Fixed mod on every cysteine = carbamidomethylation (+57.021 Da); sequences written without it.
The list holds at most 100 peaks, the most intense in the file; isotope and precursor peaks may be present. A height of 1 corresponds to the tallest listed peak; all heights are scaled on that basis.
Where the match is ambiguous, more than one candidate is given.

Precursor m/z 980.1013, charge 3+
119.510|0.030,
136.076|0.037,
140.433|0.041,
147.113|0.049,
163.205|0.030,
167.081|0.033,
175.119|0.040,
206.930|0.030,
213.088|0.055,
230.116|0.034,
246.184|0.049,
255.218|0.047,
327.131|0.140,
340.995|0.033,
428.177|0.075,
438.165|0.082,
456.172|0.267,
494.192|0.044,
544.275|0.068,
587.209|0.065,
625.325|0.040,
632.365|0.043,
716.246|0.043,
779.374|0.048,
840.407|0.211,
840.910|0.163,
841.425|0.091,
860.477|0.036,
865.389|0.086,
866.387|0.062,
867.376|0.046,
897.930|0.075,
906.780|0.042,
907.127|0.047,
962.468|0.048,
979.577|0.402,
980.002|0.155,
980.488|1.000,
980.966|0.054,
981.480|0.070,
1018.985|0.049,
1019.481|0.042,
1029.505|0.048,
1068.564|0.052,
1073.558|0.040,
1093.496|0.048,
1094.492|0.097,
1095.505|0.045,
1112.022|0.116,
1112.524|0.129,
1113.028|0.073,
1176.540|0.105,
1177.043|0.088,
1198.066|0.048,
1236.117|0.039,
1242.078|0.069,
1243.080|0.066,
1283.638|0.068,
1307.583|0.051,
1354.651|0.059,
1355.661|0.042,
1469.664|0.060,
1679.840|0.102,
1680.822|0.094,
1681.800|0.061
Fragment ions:
* 136.08 = Imm-Y
* 147.11 = y1
* 213.09 = b2
* 246.18 = y2
* 327.13 = b3
* 428.18 = a4
* 438.17 = b4-H2O
* 456.17 = b4
* 587.21 = b5
* 632.37 = y5
* 716.25 = b6
* 840.41 = y14^2
* 840.91 = y14^2 isotope
* 860.48 = y7
* 897.93 = y15^2
* 1018.99 = y17^2
* 1019.48 = y17^2 isotope
* 1112.02 = y19^2
* 1112.52 = y19^2 isotope
* 1113.03 = y19^2 2nd isotope
* 1176.54 = y20^2
* 1177.04 = y20^2 isotope
* 1242.08 = y21^2
* 1283.64 = y10
* 1354.65 = y11
* 1355.66 = y11 isotope
* 1469.66 = y12
* 1679.84 = y14
Candidate peptides:
  [+26.0157]-EGNEMEGEELDPLDAYMEEVKEEVK 0.90
Share of listed intensity explained: 42%; Source protein: Probable ATP-dependent RNA helicase DDX46 (DDX46, Q7L014); Position in protein: 216-240; Measured neutral mass: 2937.282 Da; Order not fixed by the main ion series: E1-G2, G7-E8, E9-L10, P12-L13, Y16-E18, E19-V20, K21-E23

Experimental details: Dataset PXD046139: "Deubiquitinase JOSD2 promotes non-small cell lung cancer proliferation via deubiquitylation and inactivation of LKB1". Sample organism: Homo sapiens. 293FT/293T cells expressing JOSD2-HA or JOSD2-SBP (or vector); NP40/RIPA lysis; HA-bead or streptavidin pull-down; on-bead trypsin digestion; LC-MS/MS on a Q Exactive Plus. The sample: material: cell lysate affinity pull-down. Proteins were digested with trypsin. Measured on Q Exactive Plus (HCD).